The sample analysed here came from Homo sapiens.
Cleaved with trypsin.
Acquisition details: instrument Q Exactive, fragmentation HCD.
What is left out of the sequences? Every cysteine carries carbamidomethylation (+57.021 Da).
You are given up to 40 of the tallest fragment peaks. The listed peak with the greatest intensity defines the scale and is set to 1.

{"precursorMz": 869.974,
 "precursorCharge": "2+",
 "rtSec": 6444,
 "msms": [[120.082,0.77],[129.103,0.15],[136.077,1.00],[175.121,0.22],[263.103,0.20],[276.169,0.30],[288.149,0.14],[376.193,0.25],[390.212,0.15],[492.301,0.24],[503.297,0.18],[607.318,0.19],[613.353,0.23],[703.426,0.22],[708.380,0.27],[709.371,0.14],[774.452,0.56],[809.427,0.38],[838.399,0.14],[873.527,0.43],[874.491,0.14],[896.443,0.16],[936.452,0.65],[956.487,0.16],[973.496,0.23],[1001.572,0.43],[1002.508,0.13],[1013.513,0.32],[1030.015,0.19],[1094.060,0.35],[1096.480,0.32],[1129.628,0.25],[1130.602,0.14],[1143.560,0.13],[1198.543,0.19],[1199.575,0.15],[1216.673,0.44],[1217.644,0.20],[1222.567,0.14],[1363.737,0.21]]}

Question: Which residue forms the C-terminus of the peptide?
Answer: R, that is, arginine.

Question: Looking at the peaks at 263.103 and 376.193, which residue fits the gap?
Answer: Subtraction gives 113.090, which matches the residue mass of leucine or isoleucine (L/I) (113.084).

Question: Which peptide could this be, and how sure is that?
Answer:
- FDIFSQQVATVIQSR (prob. 0.99)

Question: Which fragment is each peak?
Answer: 120.08 = imm F | 175.12 = y1 | 263.10 = b2 | 376.19 = b3 | 390.21 = y3 | 503.30 = y4 | 703.43 = y6 | 774.45 = y7 | 873.53 = y8 | 1001.57 = y9 | 1129.63 = y10 | 1216.67 = y11 | 1363.74 = y12